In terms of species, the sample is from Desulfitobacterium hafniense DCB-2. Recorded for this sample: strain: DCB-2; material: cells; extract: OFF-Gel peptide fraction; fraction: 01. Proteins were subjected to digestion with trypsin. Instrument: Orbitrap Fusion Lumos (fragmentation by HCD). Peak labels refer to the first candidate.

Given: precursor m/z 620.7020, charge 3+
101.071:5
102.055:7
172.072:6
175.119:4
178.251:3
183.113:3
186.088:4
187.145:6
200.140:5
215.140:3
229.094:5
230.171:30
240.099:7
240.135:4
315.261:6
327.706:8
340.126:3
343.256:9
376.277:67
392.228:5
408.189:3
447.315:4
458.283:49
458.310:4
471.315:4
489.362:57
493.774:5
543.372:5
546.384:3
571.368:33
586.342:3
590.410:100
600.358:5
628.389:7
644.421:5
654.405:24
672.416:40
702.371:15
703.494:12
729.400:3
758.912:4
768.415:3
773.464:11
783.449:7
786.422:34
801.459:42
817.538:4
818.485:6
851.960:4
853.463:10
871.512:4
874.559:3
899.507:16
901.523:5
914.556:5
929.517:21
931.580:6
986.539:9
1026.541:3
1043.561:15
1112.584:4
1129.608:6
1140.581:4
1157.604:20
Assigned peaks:
mz,ion
376.277,y1 +K[+229.1629]
489.362,y2 +L
590.410,y3 +T
703.494,y4 +I
817.538,y5 +N
874.559,y6 +G
931.580,y7 +G
343.256,b1 +[+229.1629]-I
458.283,b2 +D
571.368,b3 +L
672.416,b4 +T
801.459,b5 +E
929.517,b6 +Q
986.539,b7 +G
1043.561,b8 +G
1157.604,b9 +N
914.556,y7-NH3
654.405,b4-H2O
783.449,b5-H2O
1026.541,b8-NH3
1140.581,b9-NH3
315.261,a1
543.372,a3
644.421,a4
773.464,a5
901.523,a6
1129.608,a9
172.072,int(GN)
186.088,int(QG)
187.145,int(LT-CO)
215.140,int(LT)
229.094,int(GGN)
101.071,imm Q
102.055,imm E
230.171,cleaved tag
Possible sequences:
  [+229.1629]-IDLTEQGGNITLK[+229.1629] - secure, 99%
Error: +3.9 ppm | Intensity explained: 77% | Bond coverage: 12 of 12 | Protein match: DUF1934 domain-containing protein (Dhaf_4847, B8G0A6) | Protein positions: 106-118 | Neutral mass: 1859.084 Da | Order not shown by the fragments: none